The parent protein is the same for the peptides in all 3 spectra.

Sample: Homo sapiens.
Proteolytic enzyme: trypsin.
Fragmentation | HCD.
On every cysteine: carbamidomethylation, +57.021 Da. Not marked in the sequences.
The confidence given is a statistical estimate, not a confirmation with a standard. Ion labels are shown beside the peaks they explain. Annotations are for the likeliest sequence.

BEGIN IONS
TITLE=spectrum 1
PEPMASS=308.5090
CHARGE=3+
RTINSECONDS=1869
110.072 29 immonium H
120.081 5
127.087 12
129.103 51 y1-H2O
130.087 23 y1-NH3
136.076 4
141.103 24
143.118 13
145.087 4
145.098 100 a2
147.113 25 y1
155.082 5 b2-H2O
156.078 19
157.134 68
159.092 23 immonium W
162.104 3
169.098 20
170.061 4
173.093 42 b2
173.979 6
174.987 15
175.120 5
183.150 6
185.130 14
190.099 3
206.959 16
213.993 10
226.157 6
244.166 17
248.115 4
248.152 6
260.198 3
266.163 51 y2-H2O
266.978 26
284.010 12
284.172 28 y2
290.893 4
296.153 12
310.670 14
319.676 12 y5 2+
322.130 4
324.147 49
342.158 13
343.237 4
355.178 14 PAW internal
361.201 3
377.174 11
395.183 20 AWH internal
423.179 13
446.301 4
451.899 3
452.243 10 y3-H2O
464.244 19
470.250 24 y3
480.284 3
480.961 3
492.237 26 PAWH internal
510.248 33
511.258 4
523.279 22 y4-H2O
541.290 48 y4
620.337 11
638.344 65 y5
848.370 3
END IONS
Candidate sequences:
1) TALPAWHK 0.99

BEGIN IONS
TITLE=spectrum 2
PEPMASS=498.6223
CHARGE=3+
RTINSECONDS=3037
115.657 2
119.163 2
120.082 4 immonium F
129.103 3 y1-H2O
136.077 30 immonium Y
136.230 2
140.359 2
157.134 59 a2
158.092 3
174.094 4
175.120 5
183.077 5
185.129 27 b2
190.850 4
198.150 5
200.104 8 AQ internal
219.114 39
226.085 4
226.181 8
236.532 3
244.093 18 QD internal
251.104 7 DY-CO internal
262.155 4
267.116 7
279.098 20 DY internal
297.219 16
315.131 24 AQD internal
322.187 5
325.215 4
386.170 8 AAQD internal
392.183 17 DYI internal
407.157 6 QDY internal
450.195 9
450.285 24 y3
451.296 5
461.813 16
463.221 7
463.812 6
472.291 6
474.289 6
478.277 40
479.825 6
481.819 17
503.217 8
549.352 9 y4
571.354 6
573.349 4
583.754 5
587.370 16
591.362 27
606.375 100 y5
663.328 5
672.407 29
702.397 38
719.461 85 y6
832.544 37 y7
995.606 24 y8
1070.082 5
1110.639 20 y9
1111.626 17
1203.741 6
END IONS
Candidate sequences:
1) IAAQDYIIGVFRK 0.99

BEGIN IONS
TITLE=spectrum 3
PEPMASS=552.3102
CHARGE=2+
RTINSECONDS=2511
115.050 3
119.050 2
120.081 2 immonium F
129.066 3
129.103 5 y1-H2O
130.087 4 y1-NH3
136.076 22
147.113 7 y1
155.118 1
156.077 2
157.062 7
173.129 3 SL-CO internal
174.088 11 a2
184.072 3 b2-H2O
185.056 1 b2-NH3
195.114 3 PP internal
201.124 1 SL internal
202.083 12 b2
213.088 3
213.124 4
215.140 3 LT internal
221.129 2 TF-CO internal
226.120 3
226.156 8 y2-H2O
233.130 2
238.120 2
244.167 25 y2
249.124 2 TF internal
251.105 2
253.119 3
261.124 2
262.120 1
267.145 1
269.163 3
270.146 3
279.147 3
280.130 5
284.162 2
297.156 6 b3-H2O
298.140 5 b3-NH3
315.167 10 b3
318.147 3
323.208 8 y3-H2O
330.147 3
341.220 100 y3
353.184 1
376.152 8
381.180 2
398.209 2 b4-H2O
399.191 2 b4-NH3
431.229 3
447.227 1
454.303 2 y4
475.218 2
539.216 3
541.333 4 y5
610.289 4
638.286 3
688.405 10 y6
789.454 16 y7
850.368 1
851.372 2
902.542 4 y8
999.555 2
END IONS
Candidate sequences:
1) NSLTFSIPPK 0.99

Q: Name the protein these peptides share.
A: Twinkle mtDNA helicase (TWNK, Q96RR1).

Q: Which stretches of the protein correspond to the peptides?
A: TALPAWHK (358-365), IAAQDYIIGVFRK (532-544), NSLTFSIPPK (624-633).

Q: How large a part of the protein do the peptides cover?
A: 31/684 residues (5%).